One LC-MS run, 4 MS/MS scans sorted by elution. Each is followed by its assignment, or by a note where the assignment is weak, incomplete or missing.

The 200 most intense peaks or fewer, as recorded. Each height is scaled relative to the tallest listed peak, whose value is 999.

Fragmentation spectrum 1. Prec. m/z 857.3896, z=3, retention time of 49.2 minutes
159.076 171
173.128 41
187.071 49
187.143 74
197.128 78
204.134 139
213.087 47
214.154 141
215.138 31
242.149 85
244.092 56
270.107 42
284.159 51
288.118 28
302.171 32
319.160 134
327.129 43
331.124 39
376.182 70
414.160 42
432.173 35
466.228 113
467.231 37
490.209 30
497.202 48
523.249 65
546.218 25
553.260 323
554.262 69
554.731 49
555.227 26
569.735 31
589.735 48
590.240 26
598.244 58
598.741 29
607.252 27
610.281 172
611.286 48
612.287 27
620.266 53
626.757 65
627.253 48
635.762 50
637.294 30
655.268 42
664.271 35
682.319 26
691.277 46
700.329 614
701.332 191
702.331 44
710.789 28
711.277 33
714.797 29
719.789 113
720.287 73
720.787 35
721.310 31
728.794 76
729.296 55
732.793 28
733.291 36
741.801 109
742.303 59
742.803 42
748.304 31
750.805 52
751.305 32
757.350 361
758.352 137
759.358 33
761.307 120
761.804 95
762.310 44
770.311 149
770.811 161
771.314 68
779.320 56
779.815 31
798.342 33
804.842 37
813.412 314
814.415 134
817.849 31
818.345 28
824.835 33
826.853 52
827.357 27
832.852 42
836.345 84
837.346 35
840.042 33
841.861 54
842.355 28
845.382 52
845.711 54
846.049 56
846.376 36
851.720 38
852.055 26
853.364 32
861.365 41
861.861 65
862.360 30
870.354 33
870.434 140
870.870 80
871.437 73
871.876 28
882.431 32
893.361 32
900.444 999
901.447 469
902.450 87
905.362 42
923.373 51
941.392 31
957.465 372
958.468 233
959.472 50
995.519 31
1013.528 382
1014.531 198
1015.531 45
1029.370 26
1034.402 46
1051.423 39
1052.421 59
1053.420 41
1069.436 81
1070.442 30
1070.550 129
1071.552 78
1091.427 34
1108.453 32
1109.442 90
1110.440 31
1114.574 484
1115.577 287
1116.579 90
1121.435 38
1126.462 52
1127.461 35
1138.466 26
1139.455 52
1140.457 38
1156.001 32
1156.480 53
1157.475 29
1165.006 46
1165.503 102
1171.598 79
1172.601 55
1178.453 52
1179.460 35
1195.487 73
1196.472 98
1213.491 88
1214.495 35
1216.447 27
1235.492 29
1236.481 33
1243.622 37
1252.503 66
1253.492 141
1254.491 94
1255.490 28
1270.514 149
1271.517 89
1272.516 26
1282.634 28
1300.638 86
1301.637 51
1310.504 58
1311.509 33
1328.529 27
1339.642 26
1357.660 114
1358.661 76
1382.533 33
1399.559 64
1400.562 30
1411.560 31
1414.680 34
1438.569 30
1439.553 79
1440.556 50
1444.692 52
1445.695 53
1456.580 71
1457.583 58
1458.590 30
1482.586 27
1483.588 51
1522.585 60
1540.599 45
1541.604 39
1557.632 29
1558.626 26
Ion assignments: [(204.134, "y2 +GK"), (319.160, "y3 +D"), (466.228, "y4 +F"), (553.260, "y5 +S"), (700.329, "y6 +F"), (813.412, "y7 +I"), (900.444, "y8 +S"), (1013.528, "y9 +L"), (1114.574, "y10 +T"), (1243.622, "y11 +E"), (1300.638, "y12 +G"), (1357.660, "y13 +G"), (1444.692, "y14 +S"), (1165.006, "y21^2+"), (242.149, "b2 +QI"), (637.294, "b5 +EEH"), (853.364, "b7 +TD"), (1126.462, "b9 +SE(cam)"), (1213.491, "b10 +S"), (607.252, "b10^2+"), (1270.514, "b11 +G"), (635.762, "b11^2+"), (664.271, "b12^2+ +G"), (1456.580, "b13 +E"), (728.794, "b13^2+"), (1557.632, "b14 +T"), (779.320, "b14^2+"), (682.319, "y6-18"), (882.431, "y8-18"), (995.519, "y9-18"), (1282.634, "y12-18"), (1339.642, "y13-18"), (1156.001, "y21-18^2+"), (620.266, "b5-17"), (721.310, "b6-17"), (836.345, "b7-17"), (923.373, "b8-17"), (1108.453, "b9-18"), (1109.442, "b9-17"), (554.731, "b9-18^2+"), (1195.487, "b10-18"), (1196.472, "b10-17"), (598.244, "b10-18^2+"), (1252.503, "b11-18"), (1253.492, "b11-17"), (626.757, "b11-18^2+"), (1310.504, "b12-17"), (655.268, "b12-18^2+"), (1438.569, "b13-18"), (1439.553, "b13-17"), (719.789, "b13-18^2+"), (1540.599, "b14-17"), (770.311, "b14-18^2+"), (826.853, "b15-18^2+"), (214.154, "a2"), (851.720, "precursor-17^3+"), (159.076, "internal GE-28"), (187.071, "internal GE"), (187.143, "internal TL-28"), (197.128, "internal TL-18"), (215.138, "internal TL"), (244.092, "internal GGE"), (270.107, "internal GET-18"), (284.159, "internal TLS-18"), (288.118, "internal GET"), (302.171, "internal TLS"), (331.124, "internal E(cam)SG"), (497.202, "internal FSFD"), (467.231, "y4 isotope"), (554.262, "y5 isotope"), (555.227, "b9-18^2+ isotope"), (598.741, "b10-18^2+ isotope"), (627.253, "b11-18^2+ isotope"), (701.332, "y6 isotope"), (702.331, "y6 2nd isotope"), (720.287, "b13-18^2+ isotope"), (720.787, "b13-18^2+ 2nd isotope"), (729.296, "b13^2+ isotope"), (770.811, "b14-18^2+ isotope"), (771.314, "b14-18^2+ 2nd isotope"), (779.815, "b14^2+ isotope"), (814.415, "y7 isotope"), (827.357, "b15-18^2+ isotope"), (837.346, "b7-17 isotope"), (852.055, "precursor-17^3+ isotope"), (901.447, "y8 isotope"), (902.450, "y8 2nd isotope"), (1014.531, "y9 isotope"), (1015.531, "y9 2nd isotope"), (1110.440, "b9-17 isotope"), (1115.577, "y10 isotope"), (1116.579, "y10 2nd isotope"), (1127.461, "b9 isotope"), (1165.503, "y21^2+ isotope"), (1214.495, "b10 isotope"), (1254.491, "b11-17 isotope"), (1255.490, "b11-17 2nd isotope"), (1271.517, "b11 isotope"), (1272.516, "b11 2nd isotope"), (1301.637, "y12 isotope"), (1311.509, "b12-17 isotope"), (1358.661, "y13 isotope"), (1440.556, "b13-17 isotope"), (1445.695, "y14 isotope"), (1457.583, "b13 isotope"), (1458.590, "b13 2nd isotope"), (1541.604, "b14-17 isotope"), (1558.626, "b14 isotope")]
Rank 1: QIEEHTDSE(cam)SGGETLSIFSFDGK [fair]; QIEEHTDSESGGE(cam)TLSIFSFDGK [speculative]
Positional isomers that this scan does not fully resolve.
Measured neutral mass: 2569.147 Da

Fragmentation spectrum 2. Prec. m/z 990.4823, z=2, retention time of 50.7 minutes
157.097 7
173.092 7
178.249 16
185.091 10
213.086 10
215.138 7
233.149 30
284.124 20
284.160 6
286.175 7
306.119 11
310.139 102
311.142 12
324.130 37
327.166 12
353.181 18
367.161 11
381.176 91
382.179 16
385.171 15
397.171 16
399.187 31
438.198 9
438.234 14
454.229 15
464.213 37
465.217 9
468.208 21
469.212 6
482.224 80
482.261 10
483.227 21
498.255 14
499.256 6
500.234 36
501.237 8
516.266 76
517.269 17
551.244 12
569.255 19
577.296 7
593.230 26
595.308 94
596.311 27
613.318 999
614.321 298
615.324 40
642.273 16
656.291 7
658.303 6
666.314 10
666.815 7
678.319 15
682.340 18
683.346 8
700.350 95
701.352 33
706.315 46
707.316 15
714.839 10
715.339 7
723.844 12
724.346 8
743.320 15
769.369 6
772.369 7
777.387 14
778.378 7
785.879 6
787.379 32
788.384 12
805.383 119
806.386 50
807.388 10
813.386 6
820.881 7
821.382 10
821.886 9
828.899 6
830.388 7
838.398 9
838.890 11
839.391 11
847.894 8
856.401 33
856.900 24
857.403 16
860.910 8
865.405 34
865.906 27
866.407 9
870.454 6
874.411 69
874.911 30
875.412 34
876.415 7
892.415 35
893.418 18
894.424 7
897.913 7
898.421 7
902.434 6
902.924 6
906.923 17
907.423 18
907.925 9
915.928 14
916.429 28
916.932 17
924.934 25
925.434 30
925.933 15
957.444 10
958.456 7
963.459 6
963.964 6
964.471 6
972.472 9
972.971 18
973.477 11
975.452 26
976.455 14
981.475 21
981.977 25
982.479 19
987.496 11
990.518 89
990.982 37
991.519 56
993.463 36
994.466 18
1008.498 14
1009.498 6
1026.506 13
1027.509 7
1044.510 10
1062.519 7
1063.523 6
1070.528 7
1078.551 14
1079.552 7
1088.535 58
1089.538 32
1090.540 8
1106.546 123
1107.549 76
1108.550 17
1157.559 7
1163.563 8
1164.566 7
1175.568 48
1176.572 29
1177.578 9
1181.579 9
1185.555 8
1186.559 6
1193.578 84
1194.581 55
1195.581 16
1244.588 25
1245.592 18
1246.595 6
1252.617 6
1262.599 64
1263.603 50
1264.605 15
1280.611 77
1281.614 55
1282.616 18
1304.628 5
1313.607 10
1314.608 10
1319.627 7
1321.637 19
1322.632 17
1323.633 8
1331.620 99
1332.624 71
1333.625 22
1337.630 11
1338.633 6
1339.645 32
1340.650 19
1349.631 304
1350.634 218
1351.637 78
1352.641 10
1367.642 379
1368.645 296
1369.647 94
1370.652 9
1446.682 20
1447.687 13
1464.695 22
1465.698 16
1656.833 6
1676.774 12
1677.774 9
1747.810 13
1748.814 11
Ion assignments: [(233.149, "y2 +TL"), (516.266, "y5 +PDA"), (613.318, "y6 +P"), (700.350, "y7 +S"), (787.379, "y8 +S"), (874.411, "y9 +S"), (987.496, "y10 +L"), (1088.535, "y11 +T"), (1175.568, "y12 +S"), (1656.833, "y17"), (324.130, "b3 +GEH"), (593.230, "b6 +PGD"), (706.315, "b7 +L"), (805.383, "b8 +V"), (892.415, "b9 +S"), (993.463, "b10 +T"), (1106.546, "b11 +L"), (1193.578, "b12 +S"), (1280.611, "b13 +S"), (1367.642, "b14 +S"), (1464.695, "b15 +P"), (1676.774, "b17 +PD"), (838.890, "b17^2+"), (1747.810, "b18 +A"), (924.934, "b19^2+ +T"), (215.138, "y2-18"), (286.175, "y3-18"), (498.255, "y5-18"), (595.308, "y6-18"), (682.340, "y7-18"), (769.369, "y8-18"), (856.401, "y9-18"), (1070.528, "y11-18"), (1157.559, "y12-18"), (306.119, "b3-18"), (975.452, "b10-18"), (1262.599, "b13-18"), (1349.631, "b14-18"), (1446.682, "b15-18"), (723.844, "b15-18^2+"), (772.369, "b16-18^2+"), (865.405, "b18-18^2+"), (915.928, "b19-18^2+"), (678.319, "a7"), (777.387, "a8"), (1078.551, "a11"), (1252.617, "a13"), (1339.645, "a14"), (981.475, "precursor-18^2+"), (157.097, "internal SP-28"), (173.092, "internal AT"), (185.091, "internal SP"), (213.086, "internal PD"), (284.124, "internal PDA"), (310.139, "internal PPD"), (381.176, "internal PPDA"), (385.171, "internal PDAT"), (397.171, "internal SPPD"), (482.224, "internal PPDAT"), (482.261, "internal PGDLV"), (311.142, "internal PPD isotope"), (382.179, "internal PPDA isotope"), (483.227, "internal PPDAT isotope"), (499.256, "y5-18 isotope"), (517.269, "y5 isotope"), (596.311, "y6-18 isotope"), (614.321, "y6 isotope"), (615.324, "y6 2nd isotope"), (683.346, "y7-18 isotope"), (701.352, "y7 isotope"), (707.316, "b7 isotope"), (724.346, "b15-18^2+ isotope"), (788.384, "y8 isotope"), (806.386, "b8 isotope"), (807.388, "b8 2nd isotope"), (839.391, "b17^2+ isotope"), (857.403, "y9-18 isotope"), (865.906, "b18-18^2+ isotope"), (866.407, "b18-18^2+ 2nd isotope"), (875.412, "y9 isotope"), (876.415, "y9 2nd isotope"), (893.418, "b9 isotope"), (894.424, "b9 2nd isotope"), (916.429, "b19-18^2+ isotope"), (916.932, "b19-18^2+ 2nd isotope"), (925.434, "b19^2+ isotope"), (925.933, "b19^2+ 2nd isotope"), (976.455, "b10-18 isotope"), (981.977, "precursor-18^2+ isotope"), (982.479, "precursor-18^2+ 2nd isotope"), (994.466, "b10 isotope"), (1079.552, "a11 isotope"), (1089.538, "y11 isotope"), (1090.540, "y11 2nd isotope"), (1107.549, "b11 isotope"), (1108.550, "b11 2nd isotope"), (1176.572, "y12 isotope"), (1177.578, "y12 2nd isotope"), (1194.581, "b12 isotope"), (1195.581, "b12 2nd isotope"), (1263.603, "b13-18 isotope"), (1264.605, "b13-18 2nd isotope"), (1281.614, "b13 isotope"), (1282.616, "b13 2nd isotope"), (1340.650, "a14 isotope"), (1350.634, "b14-18 isotope"), (1351.637, "b14-18 2nd isotope"), (1352.641, "b14-18 3rd isotope"), (1368.645, "b14 isotope"), (1369.647, "b14 2nd isotope"), (1370.652, "b14 3rd isotope"), (1447.687, "b15-18 isotope"), (1465.698, "b15 isotope"), (1677.774, "b17 isotope"), (1748.814, "b18 isotope")]
Rank 1: GEHPGDLVSTLSSSPPDATL [firm]
Formula: C84H134N22O33; Theoretical neutral mass: 1978.9484 Da; Matched intensity: 82%; Measured neutral mass: 1978.950 Da

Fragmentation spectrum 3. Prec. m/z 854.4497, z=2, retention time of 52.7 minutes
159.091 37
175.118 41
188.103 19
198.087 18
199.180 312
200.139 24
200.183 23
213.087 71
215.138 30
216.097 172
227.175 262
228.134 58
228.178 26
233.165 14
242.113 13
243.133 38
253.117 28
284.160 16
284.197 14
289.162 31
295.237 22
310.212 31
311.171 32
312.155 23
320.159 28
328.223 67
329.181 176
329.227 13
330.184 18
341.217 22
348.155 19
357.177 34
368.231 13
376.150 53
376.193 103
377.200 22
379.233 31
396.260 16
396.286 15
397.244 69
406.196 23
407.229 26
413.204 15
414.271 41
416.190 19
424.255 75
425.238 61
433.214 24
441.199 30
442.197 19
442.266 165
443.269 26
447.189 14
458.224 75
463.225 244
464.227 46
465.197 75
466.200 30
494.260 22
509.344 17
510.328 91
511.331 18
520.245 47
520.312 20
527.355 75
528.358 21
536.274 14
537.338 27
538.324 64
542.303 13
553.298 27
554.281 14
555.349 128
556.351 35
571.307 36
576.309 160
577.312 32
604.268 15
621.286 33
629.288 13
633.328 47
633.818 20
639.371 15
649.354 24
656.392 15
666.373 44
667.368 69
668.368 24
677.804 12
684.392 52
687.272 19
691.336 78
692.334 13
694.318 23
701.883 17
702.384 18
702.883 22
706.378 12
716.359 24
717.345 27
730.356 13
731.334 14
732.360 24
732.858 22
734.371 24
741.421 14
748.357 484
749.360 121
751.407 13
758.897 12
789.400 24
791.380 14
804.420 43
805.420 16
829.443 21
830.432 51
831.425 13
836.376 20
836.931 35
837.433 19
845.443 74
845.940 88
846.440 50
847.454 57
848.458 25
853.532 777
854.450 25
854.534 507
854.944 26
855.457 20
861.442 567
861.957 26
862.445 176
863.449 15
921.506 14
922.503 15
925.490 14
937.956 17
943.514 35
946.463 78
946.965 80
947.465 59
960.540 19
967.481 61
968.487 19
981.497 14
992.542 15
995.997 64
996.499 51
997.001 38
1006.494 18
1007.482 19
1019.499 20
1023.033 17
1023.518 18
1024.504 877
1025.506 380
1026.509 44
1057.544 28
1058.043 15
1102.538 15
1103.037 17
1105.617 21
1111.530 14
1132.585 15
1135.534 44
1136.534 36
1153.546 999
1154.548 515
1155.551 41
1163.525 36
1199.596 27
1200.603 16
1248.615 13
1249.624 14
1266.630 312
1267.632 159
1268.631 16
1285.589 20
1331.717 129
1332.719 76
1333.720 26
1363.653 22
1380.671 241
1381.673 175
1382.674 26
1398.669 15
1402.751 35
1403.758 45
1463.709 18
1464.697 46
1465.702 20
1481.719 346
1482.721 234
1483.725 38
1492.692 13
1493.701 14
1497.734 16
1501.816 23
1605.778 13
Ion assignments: [(175.118, "y1 +R"), (289.162, "y2 +N"), (376.193, "y3 +S"), (463.225, "y4 +S"), (576.309, "y5 +L"), (748.357, "y6 +D(cam)"), (861.442, "y7 +L"), (1024.504, "y8 +Y"), (1153.546, "y9 +E"), (1266.630, "y10 +L"), (633.818, "y10^2+"), (1380.671, "y11 +N"), (1481.719, "y12 +T"), (227.175, "b2 +LL"), (328.223, "b3 +T"), (442.266, "b4 +N"), (555.349, "b5 +L"), (684.392, "b6 +E"), (847.454, "b7 +Y"), (960.540, "b8 +L"), (1132.585, "b9 +D(cam)"), (731.334, "y6-17"), (1006.494, "y8-18"), (1007.482, "y8-17"), (1135.534, "y9-18"), (1248.615, "y10-18"), (1363.653, "y11-17"), (1463.709, "y12-18"), (1464.697, "y12-17"), (732.360, "y12-18^2+"), (789.400, "y13-17^2+"), (310.212, "b3-18"), (424.255, "b4-18"), (425.238, "b4-17"), (537.338, "b5-18"), (538.324, "b5-17"), (667.368, "b6-17"), (829.443, "b7-18"), (830.432, "b7-17"), (943.514, "b8-17"), (199.180, "a2"), (414.271, "a4"), (527.355, "a5"), (656.392, "a6"), (845.443, "precursor-18^2+"), (845.940, "precursor-17^2+"), (854.450, "precursor^2+"), (188.103, "internal TN-28"), (198.087, "internal TN-18"), (200.139, "internal NL-28"), (215.138, "internal LT"), (216.097, "internal TN"), (228.134, "internal NL"), (243.133, "internal LE"), (311.171, "internal LTN-18"), (329.181, "internal LTN"), (357.177, "internal NLE"), (406.196, "internal LEY"), (458.224, "internal TNLE"), (200.183, "a2 isotope"), (228.178, "b2 isotope"), (329.227, "b3 isotope"), (330.184, "internal LTN isotope"), (377.200, "y3 isotope"), (443.269, "b4 isotope"), (464.227, "y4 isotope"), (528.358, "a5 isotope"), (556.351, "b5 isotope"), (577.312, "y5 isotope"), (668.368, "b6-17 isotope"), (732.858, "y12-18^2+ isotope"), (749.360, "y6 isotope"), (846.440, "precursor-17^2+ isotope"), (848.458, "b7 isotope"), (854.944, "precursor^2+ isotope"), (862.445, "y7 isotope"), (863.449, "y7 2nd isotope"), (1025.506, "y8 isotope"), (1026.509, "y8 2nd isotope"), (1136.534, "y9-18 isotope"), (1154.548, "y9 isotope"), (1155.551, "y9 2nd isotope"), (1249.624, "y10-18 isotope"), (1267.632, "y10 isotope"), (1268.631, "y10 2nd isotope"), (1381.673, "y11 isotope"), (1382.674, "y11 2nd isotope"), (1465.702, "y12-17 isotope"), (1482.721, "y12 isotope"), (1483.725, "y12 2nd isotope")]
Rank 1: LLTNLEYLD(cam)LSSNR [fair]
Measured neutral mass: 1706.885 Da

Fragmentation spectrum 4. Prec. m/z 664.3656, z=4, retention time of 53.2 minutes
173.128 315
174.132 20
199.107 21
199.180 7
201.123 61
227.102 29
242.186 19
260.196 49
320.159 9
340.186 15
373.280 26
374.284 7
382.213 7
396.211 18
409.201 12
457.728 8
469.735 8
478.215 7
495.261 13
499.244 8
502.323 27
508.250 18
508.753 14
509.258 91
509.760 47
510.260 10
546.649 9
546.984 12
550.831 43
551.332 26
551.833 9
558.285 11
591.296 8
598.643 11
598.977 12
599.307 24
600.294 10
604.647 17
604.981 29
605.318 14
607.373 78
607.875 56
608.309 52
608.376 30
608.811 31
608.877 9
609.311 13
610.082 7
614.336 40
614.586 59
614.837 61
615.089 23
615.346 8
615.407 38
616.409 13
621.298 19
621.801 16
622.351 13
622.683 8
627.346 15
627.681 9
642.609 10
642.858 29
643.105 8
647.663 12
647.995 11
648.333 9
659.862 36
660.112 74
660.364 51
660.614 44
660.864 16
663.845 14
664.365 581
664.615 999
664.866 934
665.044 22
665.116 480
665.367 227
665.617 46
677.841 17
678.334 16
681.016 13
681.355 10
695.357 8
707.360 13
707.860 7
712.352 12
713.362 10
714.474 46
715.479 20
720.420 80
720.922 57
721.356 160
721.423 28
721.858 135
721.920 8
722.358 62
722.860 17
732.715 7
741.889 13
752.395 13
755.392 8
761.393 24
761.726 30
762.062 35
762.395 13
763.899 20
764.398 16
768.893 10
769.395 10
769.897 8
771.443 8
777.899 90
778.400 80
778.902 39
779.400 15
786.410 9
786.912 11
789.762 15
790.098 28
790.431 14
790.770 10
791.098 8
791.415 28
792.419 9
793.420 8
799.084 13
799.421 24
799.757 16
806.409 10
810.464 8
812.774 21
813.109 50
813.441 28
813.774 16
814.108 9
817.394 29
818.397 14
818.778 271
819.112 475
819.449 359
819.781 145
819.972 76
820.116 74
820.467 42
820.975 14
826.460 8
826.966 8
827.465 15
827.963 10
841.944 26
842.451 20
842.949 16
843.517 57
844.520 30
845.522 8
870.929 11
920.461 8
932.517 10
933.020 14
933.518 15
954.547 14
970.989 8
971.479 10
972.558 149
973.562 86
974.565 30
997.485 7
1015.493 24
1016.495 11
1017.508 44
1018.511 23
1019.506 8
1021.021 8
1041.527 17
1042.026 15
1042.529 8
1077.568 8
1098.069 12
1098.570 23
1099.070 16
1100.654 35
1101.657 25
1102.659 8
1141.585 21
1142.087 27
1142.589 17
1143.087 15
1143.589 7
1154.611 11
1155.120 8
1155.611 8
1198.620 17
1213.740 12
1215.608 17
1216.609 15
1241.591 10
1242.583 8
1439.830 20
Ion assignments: [(260.196, "y2 +LK"), (373.280, "y3 +I"), (502.323, "y4 +E"), (615.407, "y5 +L"), (714.474, "y6 +V"), (843.517, "y7 +E"), (972.558, "y8 +E"), (1100.654, "y9 +K"), (550.831, "y9^2+"), (1213.740, "y10 +I"), (607.373, "y10^2+"), (1439.830, "y12 +PE"), (720.420, "y12^2+"), (546.649, "y14^3+ +PT"), (932.517, "y16^2+ +PE"), (789.762, "y20^3+"), (818.778, "y21^3+ +S"), (614.336, "y21^4+"), (642.609, "y22^4+ +I"), (201.123, "b2 +SI"), (678.334, "b6"), (791.415, "b7 +L"), (396.211, "b7^2+"), (1017.508, "b9 +PE"), (509.258, "b9^2+"), (1215.608, "b11 +PT"), (608.309, "b11^2+"), (721.356, "b13^2+ +PE"), (777.899, "b14^2+ +I"), (841.944, "b15^2+ +K"), (604.647, "b16^3+ +E"), (970.989, "b17^2+ +E"), (647.663, "b17^3+"), (1141.585, "b20^2+ +VLE"), (761.393, "b20^3+"), (799.084, "b21^3+ +I"), (242.186, "y2-18"), (954.547, "y8-18"), (810.464, "y14-18^2+"), (599.307, "b11-18^2+"), (712.352, "b13-18^2+"), (768.893, "b14-18^2+"), (173.128, "a2"), (659.862, "precursor-18^4+"), (660.112, "precursor-17^4+"), (664.365, "precursor^4+"), (199.107, "internal PT"), (227.102, "internal PE"), (340.186, "internal LPE"), (478.215, "internal SD(-h2o)HR"), (174.132, "a2 isotope"), (374.284, "y3 isotope"), (509.760, "b9^2+ isotope"), (510.260, "b9^2+ 2nd isotope"), (546.984, "y14^3+ isotope"), (551.332, "y9^2+ isotope"), (551.833, "y9^2+ 2nd isotope"), (604.981, "b16^3+ isotope"), (605.318, "b16^3+ 2nd isotope"), (607.875, "y10^2+ isotope"), (608.376, "y10^2+ 2nd isotope"), (608.811, "b11^2+ isotope"), (608.877, "y10^2+ 3rd isotope"), (609.311, "b11^2+ 2nd isotope"), (614.586, "y21^4+ isotope"), (614.837, "y21^4+ 2nd isotope"), (615.089, "y21^4+ 3rd isotope"), (616.409, "y5 isotope"), (642.858, "y22^4+ isotope"), (643.105, "y22^4+ 2nd isotope"), (647.995, "b17^3+ isotope"), (648.333, "b17^3+ 2nd isotope"), (660.364, "precursor-17^4+ isotope"), (660.614, "precursor-17^4+ 2nd isotope"), (660.864, "precursor-17^4+ 3rd isotope"), (664.615, "precursor^4+ isotope"), (664.866, "precursor^4+ 2nd isotope"), (665.116, "precursor^4+ 3rd isotope"), (715.479, "y6 isotope"), (720.922, "y12^2+ isotope"), (721.423, "y12^2+ 2nd isotope"), (721.858, "b13^2+ isotope"), (721.920, "y12^2+ 3rd isotope"), (722.358, "b13^2+ 2nd isotope"), (722.860, "b13^2+ 3rd isotope"), (761.726, "b20^3+ isotope"), (762.062, "b20^3+ 2nd isotope"), (762.395, "b20^3+ 3rd isotope"), (769.395, "b14-18^2+ isotope"), (769.897, "b14-18^2+ 2nd isotope"), (778.400, "b14^2+ isotope"), (778.902, "b14^2+ 2nd isotope"), (779.400, "b14^2+ 3rd isotope"), (790.098, "y20^3+ isotope"), (790.431, "y20^3+ 2nd isotope"), (790.770, "y20^3+ 3rd isotope"), (792.419, "b7 isotope"), (793.420, "b7 2nd isotope"), (799.421, "b21^3+ isotope"), (799.757, "b21^3+ 2nd isotope"), (819.112, "y21^3+ isotope"), (819.449, "y21^3+ 2nd isotope"), (819.781, "y21^3+ 3rd isotope"), (842.451, "b15^2+ isotope"), (842.949, "b15^2+ 2nd isotope"), (844.520, "y7 isotope"), (845.522, "y7 2nd isotope"), (933.020, "y16^2+ isotope"), (933.518, "y16^2+ 2nd isotope"), (973.562, "y8 isotope"), (974.565, "y8 2nd isotope"), (1018.511, "b9 isotope"), (1019.506, "b9 2nd isotope"), (1101.657, "y9 isotope"), (1102.659, "y9 2nd isotope"), (1142.087, "b20^2+ isotope"), (1142.589, "b20^2+ 2nd isotope"), (1143.087, "b20^2+ 3rd isotope"), (1216.609, "b11 isotope")]
Rank 1: SISD(-h2o)HRLPEPTPEIKEEVLEILK [fair]; SIS(-h2o)DHRLPEPTPEIKEEVLEILK [speculative]
Positional isomers that this scan does not fully resolve.
Measured neutral mass: 2653.433 Da

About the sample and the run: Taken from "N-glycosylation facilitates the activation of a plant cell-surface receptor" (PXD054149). Taxonomy: Arabidopsis thaliana. The study investigates how N-glycosylation of the plant receptor kinase MIK2 promotes recognition of SCOOP peptides and co-receptor BAK1 binding. MIK2-HA was immunopurified from transgenic Arabidopsis seedlings and its N-glycosylation sites were mapped by LC-MS/MS; a single run is provided. Recorded for this sample: material: seedlings, MIK2-HA gel band; genotype: 35S::MIK2-HA overexpression; time: 2 weeks; medium: 1/2 MS plates; extract: anti-HA immunoprecipitation, in-gel trypsin digest. The digesting enzyme was trypsin. Spectra from Orbitrap Fusion Lumos, fragmentation method HCD.